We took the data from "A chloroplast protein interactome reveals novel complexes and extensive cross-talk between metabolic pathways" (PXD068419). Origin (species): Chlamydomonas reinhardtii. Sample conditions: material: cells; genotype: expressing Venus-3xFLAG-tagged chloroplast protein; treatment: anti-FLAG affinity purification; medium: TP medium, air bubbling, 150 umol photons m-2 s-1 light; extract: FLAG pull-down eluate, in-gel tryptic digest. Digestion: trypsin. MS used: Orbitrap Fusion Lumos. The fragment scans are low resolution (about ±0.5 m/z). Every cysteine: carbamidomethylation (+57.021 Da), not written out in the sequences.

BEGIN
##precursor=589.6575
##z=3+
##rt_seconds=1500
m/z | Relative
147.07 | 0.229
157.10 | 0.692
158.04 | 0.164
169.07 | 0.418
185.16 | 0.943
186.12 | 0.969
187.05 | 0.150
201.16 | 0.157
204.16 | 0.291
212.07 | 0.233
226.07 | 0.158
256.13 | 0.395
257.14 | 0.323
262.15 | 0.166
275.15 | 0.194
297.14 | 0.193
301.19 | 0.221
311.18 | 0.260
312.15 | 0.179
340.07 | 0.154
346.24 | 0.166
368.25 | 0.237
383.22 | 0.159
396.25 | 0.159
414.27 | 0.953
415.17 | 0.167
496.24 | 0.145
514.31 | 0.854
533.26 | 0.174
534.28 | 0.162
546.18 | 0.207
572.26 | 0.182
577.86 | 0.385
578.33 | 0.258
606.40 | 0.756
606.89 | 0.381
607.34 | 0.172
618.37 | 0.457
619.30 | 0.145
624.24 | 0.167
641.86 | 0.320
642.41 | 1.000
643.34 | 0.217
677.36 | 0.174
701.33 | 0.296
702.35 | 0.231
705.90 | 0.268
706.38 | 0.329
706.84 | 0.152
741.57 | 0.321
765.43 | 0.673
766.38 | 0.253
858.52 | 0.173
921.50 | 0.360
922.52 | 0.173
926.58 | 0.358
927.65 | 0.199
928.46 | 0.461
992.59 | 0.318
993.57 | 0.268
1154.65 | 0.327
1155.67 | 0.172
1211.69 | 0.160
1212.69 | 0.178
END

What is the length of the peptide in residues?
Peptide length = 20 residues.

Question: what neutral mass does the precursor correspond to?
Neutral mass = 3 × (m/z − 1.00728) = 1765.951 Da.

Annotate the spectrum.
147.07 y1; 157.10 a2; 185.16 b2; 186.12 y2-H2O; 204.16 y2; 256.13 b3; 275.15 y3; 346.24 y4; 396.25 b5-H2O; 414.27 b5; 415.17 b5 iso1; 496.24 y6-H2O; 514.31 y6; 577.86 y12(2+); 606.40 y13(2+); 618.37 b14-H2O(2+); 641.86 y14(2+); 642.41 y7; 643.34 y7 iso1; 677.36 y15(2+); 705.90 y16(2+); 741.57 y8; 926.58 y10; 927.65 y10 iso1; 1154.65 y12; 1155.67 y12 iso1; 1211.69 y13

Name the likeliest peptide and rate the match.
- LAATGAAGPMGQVKPAAAGK [99%]